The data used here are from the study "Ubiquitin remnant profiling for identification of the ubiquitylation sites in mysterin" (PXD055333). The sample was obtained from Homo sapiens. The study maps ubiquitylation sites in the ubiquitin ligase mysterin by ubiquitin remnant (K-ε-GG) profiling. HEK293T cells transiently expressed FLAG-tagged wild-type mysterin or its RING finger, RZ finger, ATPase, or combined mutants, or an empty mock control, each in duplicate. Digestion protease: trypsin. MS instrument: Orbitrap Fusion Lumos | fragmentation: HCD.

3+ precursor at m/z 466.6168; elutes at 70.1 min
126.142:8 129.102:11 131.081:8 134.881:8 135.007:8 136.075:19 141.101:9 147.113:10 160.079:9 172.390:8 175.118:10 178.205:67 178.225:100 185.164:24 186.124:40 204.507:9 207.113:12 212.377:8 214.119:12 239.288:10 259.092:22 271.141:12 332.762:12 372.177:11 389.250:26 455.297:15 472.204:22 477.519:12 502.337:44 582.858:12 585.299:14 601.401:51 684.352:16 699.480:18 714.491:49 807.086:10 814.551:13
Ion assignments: 601.401 [y(4)], 714.491 [y(5)], 502.337 [y(3)], 186.124 [a(2)], 389.250 [y(2)], 472.204 [b(4)], 684.352 [b(6)], 455.297 [internal VLK[+114.0429]], 585.299 [b(5)], 214.119 [b(2)], 372.177 [internal EEL], 129.102 [y(1)-H2O], 147.113 [y(1)]
Suggested sequence: NVEELVIVLK[+114.0429]K, 0.98
Monoisotopic mass: 1396.8290 Da | Backbone bonds with an ion: 8 of 10 | From protein: Coatomer subunit beta (COPB1, P53618) | Location: 352-362 | Species: Homo sapiens